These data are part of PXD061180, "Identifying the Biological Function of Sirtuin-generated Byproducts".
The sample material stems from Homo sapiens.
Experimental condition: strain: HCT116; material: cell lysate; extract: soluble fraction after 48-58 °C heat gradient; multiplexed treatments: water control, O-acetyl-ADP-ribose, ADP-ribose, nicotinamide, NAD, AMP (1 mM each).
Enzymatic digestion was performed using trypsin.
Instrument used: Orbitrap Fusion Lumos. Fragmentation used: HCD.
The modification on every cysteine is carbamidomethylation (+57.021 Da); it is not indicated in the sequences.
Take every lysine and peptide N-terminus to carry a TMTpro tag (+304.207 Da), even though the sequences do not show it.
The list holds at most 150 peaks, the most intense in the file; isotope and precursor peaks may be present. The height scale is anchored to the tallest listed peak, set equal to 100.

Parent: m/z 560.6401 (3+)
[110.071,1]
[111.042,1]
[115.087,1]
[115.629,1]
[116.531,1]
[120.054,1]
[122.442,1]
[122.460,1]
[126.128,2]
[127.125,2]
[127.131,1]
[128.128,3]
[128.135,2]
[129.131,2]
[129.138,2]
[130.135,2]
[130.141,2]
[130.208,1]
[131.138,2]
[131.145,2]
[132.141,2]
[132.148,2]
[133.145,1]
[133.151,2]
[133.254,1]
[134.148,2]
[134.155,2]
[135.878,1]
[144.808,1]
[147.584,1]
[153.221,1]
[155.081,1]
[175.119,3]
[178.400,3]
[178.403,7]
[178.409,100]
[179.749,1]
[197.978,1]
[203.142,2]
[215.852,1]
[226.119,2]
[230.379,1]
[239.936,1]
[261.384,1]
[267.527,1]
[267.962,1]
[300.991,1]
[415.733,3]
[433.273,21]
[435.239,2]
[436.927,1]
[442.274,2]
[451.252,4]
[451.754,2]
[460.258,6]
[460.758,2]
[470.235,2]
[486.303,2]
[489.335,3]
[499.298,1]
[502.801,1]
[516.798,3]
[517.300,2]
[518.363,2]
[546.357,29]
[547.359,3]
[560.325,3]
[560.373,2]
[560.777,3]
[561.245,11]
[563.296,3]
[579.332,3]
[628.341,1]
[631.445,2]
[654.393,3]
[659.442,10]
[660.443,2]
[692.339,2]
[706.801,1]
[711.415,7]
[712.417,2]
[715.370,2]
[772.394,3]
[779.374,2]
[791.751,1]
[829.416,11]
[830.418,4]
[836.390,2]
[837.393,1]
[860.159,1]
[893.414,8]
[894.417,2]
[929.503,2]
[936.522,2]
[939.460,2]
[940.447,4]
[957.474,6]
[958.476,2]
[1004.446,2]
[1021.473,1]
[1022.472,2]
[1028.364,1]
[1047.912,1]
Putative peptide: QLLQGGSEQM(+15.99)LR (confidence 0.99)
Formula: C64[13C]7H123N19[15N]2O23S
Intensity explained: 42%
Backbone bonds with an ion: 10 of 11
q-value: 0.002
Organism: Homo sapiens
Precursor neutral mass: 1678.898 Da
Specificity: one end was not made by the enzyme
Stretches of unproven order: M10-L11
Ions assigned:
y1	175.119
y3	435.239
y4	563.296
y5	692.339
y6	779.374
y7	836.390
y8	893.414
y9	1021.473
b1	433.273
b2	546.357
b3	659.442
y4-CH4SO	499.298
y5-CH4SO	628.341
y6-CH4SO	715.370
y7-CH4SO	772.394
y8-CH4SO	829.416
y9-CH4SO	957.474
y9-NH3	1004.446
a2	518.363
a3	631.445
reporter ion	126.128
reporter ion	127.125
reporter ion	127.131
reporter ion	128.128
reporter ion	128.135
reporter ion	129.131
reporter ion	129.138
reporter ion	130.135
reporter ion	130.141
reporter ion	131.138
reporter ion	131.145
reporter ion	132.141
reporter ion	132.148
reporter ion	133.145
reporter ion	133.151
reporter ion	134.148
reporter ion	134.155
b2+i	547.359
b3+i	660.443
y8-CH4SO+i	830.418
y7+i	837.393
y8+i	894.417
y9-CH4SO+i	958.476